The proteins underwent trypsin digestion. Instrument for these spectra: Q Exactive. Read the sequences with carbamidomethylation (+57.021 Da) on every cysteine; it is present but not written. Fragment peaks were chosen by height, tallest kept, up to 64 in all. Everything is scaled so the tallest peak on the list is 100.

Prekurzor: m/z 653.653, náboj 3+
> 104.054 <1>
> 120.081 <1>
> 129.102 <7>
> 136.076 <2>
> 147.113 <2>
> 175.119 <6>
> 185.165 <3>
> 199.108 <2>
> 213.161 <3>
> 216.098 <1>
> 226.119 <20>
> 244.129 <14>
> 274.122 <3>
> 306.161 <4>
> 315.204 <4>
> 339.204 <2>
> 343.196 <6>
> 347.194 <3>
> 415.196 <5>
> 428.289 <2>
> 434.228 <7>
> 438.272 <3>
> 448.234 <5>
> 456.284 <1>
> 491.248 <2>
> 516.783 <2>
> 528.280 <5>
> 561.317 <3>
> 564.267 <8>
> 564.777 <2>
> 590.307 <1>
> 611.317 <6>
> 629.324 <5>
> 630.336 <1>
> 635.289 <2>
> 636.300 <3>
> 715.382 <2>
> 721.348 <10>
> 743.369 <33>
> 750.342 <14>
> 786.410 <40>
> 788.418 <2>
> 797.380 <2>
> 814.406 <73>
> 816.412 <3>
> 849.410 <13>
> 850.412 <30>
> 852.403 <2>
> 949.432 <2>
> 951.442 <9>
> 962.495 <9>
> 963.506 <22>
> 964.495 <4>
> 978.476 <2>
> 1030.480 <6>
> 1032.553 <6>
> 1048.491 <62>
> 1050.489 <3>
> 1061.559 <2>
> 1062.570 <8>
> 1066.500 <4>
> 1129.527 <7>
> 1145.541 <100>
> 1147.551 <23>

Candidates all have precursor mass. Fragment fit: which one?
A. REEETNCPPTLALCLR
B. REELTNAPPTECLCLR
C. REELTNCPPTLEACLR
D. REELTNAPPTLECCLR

REELTNAPPTECLCLR, candidate B.

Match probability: 99%
Peak assignments:
175.119  y1
199.108  int(PT)
216.098  int(TN)
274.122  int(CL)
306.161  b5-H2O++
415.196  b3
448.234  y3
528.280  b4
561.317  y4
564.267  y9-H2O++
611.317  b5-H2O
629.324  b5
721.348  y5
743.369  b6
786.410  a7
797.380  b7-NH3
814.406  b7
951.442  y7
1030.480  y8-H2O
1048.491  y8
1145.541  y9
Further peaks fit a co-eluting peptide: GSVVLVNAMSAEK (2+, m/z 652.85): y1 147.113, b3 244.129, b4 343.196, y3 347.194, y4 434.228, b5 456.284, y6 636.300, y7 750.342, y8 849.410, y9 962.495, y10 1061.559